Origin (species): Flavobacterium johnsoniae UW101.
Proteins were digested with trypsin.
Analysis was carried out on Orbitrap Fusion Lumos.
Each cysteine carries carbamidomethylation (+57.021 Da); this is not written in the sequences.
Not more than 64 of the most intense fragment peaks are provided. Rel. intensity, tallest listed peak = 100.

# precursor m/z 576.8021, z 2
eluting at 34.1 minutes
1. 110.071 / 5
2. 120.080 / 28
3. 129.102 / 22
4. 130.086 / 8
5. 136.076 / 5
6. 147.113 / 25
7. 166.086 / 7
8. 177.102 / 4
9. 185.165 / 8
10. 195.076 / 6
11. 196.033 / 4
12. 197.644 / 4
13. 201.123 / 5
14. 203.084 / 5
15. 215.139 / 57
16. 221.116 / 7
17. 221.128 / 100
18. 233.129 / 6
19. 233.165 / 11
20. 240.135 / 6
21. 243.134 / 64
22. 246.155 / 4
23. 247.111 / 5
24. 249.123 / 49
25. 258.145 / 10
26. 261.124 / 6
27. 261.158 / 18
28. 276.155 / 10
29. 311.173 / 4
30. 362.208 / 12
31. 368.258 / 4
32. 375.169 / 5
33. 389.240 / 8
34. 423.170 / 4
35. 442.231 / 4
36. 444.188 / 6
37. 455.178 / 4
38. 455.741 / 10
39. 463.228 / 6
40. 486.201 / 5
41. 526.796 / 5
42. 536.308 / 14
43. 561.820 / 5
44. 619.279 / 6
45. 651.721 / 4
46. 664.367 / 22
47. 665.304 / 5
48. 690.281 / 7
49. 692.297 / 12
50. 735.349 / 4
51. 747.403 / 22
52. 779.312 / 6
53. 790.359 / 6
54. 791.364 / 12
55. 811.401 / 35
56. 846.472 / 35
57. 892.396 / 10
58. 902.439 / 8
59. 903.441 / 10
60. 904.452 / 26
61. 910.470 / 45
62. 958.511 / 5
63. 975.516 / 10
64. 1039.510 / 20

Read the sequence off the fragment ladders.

Charge 2+ and m/z 576.8021 put the neutral mass of the precursor at 1151.590 Da.

From a start of water plus a proton (19.018), the y ions read from the C-terminal end:
y1 147.113: +128.095 = K
y2 276.155: +129.042 = E
y3 389.240: +113.085 = L/I
y4 536.308: +147.068 = F
y5 664.367: +128.059 = Q
y6 811.401: +147.034 = M(+15.99)
y7 910.470: +99.069 = V
y8 1039.510: +129.040 = E
Subtract the last y ion from the whole peptide (MH+): 113.09 = L/I

The match is the peptide LEVM[Oxidation]QFLEK. Its calculated mass is 1151.590 Da. The steps do not tell L from I, so the letters chosen there are not shown by the ladders.

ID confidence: very high
Explained peaks: b2 243.134, a2 215.139, y7 910.470, y7-64 846.472, y6 811.401, immonium F 120.080, y1 147.113, y1-18 129.102, y5 664.367, y6-64 747.403, y8 1039.510, y4 536.308, y8-64 975.516, y2-18 258.145, y2 276.155, y7^2+ 455.741, y1-17 130.086, y3 389.240, int(VM[Oxidation]Q) 375.169, int(M[Oxidation]QF) 423.170